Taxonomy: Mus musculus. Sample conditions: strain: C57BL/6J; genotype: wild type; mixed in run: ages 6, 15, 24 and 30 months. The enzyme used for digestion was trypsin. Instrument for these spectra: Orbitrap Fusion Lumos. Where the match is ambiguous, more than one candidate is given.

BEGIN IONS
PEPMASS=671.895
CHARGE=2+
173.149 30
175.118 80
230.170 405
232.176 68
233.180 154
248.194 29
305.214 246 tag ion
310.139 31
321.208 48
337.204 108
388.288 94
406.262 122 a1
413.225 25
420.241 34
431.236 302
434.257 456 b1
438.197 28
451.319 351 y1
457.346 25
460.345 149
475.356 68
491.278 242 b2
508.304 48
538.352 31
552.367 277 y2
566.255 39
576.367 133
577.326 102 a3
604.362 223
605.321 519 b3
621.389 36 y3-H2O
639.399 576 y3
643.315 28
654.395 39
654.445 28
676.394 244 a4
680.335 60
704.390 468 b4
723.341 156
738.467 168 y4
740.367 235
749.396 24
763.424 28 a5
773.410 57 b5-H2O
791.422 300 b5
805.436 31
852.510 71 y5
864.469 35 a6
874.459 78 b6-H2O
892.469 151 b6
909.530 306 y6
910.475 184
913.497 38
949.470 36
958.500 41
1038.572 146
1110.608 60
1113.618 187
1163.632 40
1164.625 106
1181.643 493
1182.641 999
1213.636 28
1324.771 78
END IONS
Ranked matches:
#1 [TMTpro]-EGNVSTK[TMTpro], probability 0.99
Modified residues: a TMTpro tag on the N-terminus and a TMTpro tag on K7
Calculated mass: 1341.7749 Da
Matched intensity: 48%
Protein match: Raftlin (Rftn1, Q6A0D4)
Location: 420-426
Observed mass: 1341.775 Da
Order not shown by the fragments: none